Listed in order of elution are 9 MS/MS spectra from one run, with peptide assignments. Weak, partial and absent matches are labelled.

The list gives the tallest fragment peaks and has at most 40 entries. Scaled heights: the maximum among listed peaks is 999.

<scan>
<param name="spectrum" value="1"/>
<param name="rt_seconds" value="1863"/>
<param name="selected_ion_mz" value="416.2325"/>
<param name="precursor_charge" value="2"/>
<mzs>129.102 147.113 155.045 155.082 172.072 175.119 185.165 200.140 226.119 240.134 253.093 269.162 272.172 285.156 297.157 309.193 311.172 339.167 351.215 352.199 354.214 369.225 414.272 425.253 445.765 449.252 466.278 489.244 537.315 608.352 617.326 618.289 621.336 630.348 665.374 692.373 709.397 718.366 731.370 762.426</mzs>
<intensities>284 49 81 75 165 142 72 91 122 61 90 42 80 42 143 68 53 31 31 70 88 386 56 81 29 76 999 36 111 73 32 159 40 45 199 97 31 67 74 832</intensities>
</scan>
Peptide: LTGNDAIK
Estimated probability: 0.70
Annotation: 147.113 [y1], 617.326 [y6], 718.366 [y7], 129.102 [y1-H2O]

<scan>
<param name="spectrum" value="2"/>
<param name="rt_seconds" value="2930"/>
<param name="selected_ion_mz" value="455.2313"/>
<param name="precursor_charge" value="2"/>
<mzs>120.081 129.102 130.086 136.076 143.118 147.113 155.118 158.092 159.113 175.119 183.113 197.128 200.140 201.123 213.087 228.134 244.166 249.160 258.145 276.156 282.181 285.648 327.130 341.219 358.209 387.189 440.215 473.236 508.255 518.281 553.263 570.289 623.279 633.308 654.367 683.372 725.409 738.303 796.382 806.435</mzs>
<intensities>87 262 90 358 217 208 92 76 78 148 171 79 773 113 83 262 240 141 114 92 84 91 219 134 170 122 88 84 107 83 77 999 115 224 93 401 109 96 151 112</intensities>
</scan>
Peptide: LYDIEEK
Estimated probability: 0.95
Bond coverage: 4 of 6 | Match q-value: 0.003 | Source protein: Uncharacterized protein (g.29360, A0A1B6EZ56)
Annotation: 147.113 [y1], 276.156 [y2], 518.281 [y4], 633.308 [y5], 129.102 [y1-H2O], 130.086 [y1-NH3], 258.145 [y2-H2O], 387.189 [y3-H2O], 249.160 [a2], 136.076 [immonium Y]

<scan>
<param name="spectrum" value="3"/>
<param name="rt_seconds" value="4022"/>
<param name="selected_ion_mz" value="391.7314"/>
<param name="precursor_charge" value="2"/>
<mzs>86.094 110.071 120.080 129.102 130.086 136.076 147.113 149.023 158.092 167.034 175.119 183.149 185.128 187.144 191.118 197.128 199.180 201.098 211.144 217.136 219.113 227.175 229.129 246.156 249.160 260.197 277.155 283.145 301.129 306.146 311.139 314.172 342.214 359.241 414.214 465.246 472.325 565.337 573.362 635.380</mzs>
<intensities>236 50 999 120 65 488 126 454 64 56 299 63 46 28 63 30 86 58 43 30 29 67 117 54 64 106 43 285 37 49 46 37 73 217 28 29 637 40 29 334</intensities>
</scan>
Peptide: unassigned

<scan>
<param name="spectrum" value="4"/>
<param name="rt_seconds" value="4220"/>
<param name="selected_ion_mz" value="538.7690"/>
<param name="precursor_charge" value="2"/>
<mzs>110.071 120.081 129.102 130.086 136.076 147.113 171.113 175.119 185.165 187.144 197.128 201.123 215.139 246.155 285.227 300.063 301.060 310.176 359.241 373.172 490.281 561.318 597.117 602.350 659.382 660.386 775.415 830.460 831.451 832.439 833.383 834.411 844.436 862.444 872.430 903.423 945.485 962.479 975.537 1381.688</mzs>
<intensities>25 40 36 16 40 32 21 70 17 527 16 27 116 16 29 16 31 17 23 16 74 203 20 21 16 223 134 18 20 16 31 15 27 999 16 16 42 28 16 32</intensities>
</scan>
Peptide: MDDIENLVK
Estimated probability: 0.85
Bond coverage: 4 of 8 | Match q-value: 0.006 | Source protein: DUF4455 domain-containing protein (g.21464, A0A1B6FAX5)
Annotation: 147.113 [y1], 602.350 [y5], 830.460 [y7], 945.485 [y8], 129.102 [y1-H2O], 130.086 [y1-NH3]
Probably mixed in: TLSDVAMLAR, 2+, precursor 538.79. Ions: 175.119 [y1], 215.139 [b2], 246.155 [y2], 359.241 [y3], 490.281 [y4], 561.318 [y5], 660.386 [y6], 775.415 [y7], 862.444 [y8]

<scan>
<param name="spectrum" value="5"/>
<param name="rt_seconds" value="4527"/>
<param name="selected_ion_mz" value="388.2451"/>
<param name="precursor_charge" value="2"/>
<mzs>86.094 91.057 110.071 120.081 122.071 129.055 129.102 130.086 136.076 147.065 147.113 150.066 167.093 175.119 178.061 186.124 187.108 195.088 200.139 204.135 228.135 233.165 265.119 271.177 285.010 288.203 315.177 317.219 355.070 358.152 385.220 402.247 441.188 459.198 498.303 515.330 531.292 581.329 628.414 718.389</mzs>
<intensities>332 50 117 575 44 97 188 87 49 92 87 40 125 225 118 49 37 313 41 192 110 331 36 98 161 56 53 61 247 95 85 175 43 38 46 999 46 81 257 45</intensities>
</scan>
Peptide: FLLLGGR
Estimated probability: 0.80
Annotation: 175.119 [y1], 402.247 [y4], 515.330 [y5], 628.414 [y6], 385.220 [y4-NH3], 498.303 [y5-NH3], 233.165 [a2], 228.135 [int LGG], 86.094 [immonium L/I], 120.081 [immonium F]
Probably mixed in: GHYTIGK, 2+, precursor 388.21. Ions: 147.113 [y1], 195.088 [b2], 204.135 [y2], 317.219 [y3], 358.152 [b3], 459.198 [b4], 581.329 [y5], 718.389 [y6]

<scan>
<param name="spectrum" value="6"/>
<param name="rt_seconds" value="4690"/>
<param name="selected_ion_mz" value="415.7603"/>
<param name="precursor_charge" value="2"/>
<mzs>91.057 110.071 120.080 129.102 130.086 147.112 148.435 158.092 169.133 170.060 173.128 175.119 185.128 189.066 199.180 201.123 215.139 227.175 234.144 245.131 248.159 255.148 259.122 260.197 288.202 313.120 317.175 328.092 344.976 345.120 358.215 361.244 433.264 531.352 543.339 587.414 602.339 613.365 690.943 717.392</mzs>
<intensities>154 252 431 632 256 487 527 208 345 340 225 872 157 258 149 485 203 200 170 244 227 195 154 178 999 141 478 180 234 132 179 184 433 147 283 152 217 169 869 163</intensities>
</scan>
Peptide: WIIALSK
Estimated probability: 0.60
Annotation: 147.112 [y1], 234.144 [y2], 531.352 [y5], 129.102 [y1-H2O], 130.086 [y1-NH3], 201.123 [y4-NH3 2+]

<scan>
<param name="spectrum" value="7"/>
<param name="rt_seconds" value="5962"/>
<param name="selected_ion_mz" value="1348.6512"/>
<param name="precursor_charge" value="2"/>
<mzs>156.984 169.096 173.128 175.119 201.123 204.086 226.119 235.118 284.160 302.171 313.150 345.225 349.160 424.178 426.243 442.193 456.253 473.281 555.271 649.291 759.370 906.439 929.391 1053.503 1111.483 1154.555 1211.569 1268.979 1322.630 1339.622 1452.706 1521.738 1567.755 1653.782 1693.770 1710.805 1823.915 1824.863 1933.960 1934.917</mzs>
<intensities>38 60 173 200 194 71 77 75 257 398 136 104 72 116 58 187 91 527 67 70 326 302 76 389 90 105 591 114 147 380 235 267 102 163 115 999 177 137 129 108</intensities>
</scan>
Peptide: none found

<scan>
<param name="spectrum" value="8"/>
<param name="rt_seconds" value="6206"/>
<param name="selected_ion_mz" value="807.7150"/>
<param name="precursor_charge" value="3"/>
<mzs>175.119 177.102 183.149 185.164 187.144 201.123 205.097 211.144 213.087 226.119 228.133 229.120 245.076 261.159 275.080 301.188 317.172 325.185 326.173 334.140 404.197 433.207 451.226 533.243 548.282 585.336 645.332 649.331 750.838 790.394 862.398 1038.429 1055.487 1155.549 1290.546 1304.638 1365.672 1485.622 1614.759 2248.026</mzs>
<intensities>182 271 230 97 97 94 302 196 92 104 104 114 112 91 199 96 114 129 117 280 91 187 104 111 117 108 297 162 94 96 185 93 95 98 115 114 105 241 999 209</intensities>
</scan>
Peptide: GFEVVYMTEPIDEYVVQQM(ox)K
Estimated probability: 0.90
Bond coverage: 5 of 19 | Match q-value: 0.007 | Source protein: Heat shock protein 83 (g.26355, A0A1B6GXP7)
Annotation: 649.331 [y5], 1365.672 [y11], 205.097 [b2], 334.140 [b3], 433.207 [b4], 404.197 [y3-H2O], 533.243 [y4-NH3], 585.336 [y5-CH4SO], 177.102 [a2], 326.173 [int PID]

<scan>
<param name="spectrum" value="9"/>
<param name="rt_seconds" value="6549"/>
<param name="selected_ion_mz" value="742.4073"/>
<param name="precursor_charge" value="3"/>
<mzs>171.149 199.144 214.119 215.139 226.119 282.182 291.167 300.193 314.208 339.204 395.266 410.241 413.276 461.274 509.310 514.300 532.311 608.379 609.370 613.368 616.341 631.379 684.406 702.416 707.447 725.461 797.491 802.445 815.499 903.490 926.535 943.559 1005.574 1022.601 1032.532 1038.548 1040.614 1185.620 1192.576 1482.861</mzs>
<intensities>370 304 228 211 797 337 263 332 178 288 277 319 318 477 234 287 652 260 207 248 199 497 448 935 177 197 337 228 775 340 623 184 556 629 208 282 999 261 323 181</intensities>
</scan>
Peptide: no reliable match

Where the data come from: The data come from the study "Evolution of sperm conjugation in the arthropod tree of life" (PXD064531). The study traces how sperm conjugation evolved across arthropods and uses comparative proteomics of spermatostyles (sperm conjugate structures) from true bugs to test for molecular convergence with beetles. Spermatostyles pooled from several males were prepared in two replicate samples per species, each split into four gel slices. The proteins underwent trypsin digestion. Mass spectrometer used: Orbitrap Fusion Lumos.